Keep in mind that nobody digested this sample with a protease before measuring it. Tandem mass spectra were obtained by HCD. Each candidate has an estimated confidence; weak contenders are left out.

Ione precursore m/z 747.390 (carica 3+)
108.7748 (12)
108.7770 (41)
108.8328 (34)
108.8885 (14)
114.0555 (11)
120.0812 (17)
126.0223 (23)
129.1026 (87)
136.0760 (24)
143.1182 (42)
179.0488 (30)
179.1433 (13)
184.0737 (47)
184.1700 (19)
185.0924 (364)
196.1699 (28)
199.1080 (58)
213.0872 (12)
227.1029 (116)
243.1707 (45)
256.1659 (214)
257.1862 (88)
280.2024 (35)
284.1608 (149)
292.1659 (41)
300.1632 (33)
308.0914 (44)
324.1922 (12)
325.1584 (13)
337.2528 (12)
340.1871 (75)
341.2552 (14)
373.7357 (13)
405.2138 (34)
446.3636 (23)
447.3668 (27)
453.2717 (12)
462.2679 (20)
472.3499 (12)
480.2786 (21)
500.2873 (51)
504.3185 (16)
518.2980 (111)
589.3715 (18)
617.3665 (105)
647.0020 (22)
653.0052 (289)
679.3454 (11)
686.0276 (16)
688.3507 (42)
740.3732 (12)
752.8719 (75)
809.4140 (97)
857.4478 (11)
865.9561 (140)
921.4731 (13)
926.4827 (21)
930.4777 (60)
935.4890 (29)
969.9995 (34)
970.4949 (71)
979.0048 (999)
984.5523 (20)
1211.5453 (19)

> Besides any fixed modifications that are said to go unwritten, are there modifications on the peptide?
Yes, it has acetylation on the N-terminus.

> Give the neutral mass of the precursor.
2239.148 Da [(m/z − 1.00728) × 3].

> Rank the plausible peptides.
[Acetyl]-AAVPELLEQQEEDRSKLRS - 99%

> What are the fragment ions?
- 979.0048: y16 2+
- 185.0924: b2
- 653.0052: y16 3+
- 256.1659: a3
- 284.1608: b3
- 865.9561: y14 2+
- 227.1029: int(PE)
- 809.4140: y13 2+
- 752.8719: y12 2+
- 340.1871: int(PEL)
- 970.4949: y16-NH3 2+
- 930.4777: y15 2+
- 199.1080: int(PE-CO)
- 688.3507: y11 2+
- 969.9995: y16-H2O 2+
- 686.0276: y17 3+
- 373.7357: y6 2+
- 921.4731: y15-H2O 2+
- 453.2717: int(PELL)
- 679.3454: y11-H2O 2+
- 114.0555: b1
- 857.4478: y14-NH3 2+